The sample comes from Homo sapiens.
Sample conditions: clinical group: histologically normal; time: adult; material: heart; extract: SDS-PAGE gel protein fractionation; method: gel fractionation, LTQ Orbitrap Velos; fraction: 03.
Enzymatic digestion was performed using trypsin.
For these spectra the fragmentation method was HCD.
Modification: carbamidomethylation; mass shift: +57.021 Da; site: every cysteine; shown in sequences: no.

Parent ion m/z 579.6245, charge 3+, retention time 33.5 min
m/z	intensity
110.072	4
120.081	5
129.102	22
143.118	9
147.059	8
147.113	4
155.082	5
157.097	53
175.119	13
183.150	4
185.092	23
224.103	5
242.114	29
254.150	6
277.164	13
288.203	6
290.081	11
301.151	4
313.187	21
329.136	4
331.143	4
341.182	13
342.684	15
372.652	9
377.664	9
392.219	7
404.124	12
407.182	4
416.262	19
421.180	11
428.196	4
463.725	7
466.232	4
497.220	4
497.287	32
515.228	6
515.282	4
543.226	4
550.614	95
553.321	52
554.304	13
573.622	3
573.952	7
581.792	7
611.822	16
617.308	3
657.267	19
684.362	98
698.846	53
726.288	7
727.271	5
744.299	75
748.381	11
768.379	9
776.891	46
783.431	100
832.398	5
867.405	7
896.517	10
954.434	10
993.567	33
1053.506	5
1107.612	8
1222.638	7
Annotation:
  110.072 immonium H
  129.102 internal GV-CO
  155.082 internal PG
  157.097 internal GV
  175.119 y1
  254.150 internal PGV
  277.164 y4^2+
  288.203 y2
  342.684 y5^2+
  392.219 y6^2+
  416.262 y3
  497.220 b5-H2O
  497.287 y8^2+
  515.228 b5
  553.321 y4
  554.304 y9^2+
  573.622 parent-H2O^3+
  573.952 parent-NH3^3+
  611.822 y10^2+
  684.362 y5
  726.288 b7-H2O
  727.271 b7-NH3
  744.299 b7
  783.431 y6
  896.517 y7
  954.434 b9
  993.567 y8
  1053.506 b10
  1107.612 y9
  1222.638 y10
Peptide: [Carbamyl]-SPGVMDNPLVMHQLR (confidence 99%)
Modified residues: carbamylation on the N-terminus
Calculated mass: 1735.8498 Da
Mass error: +1.1 ppm
Backbone bonds with an ion: 10 of 14
Species: Homo sapiens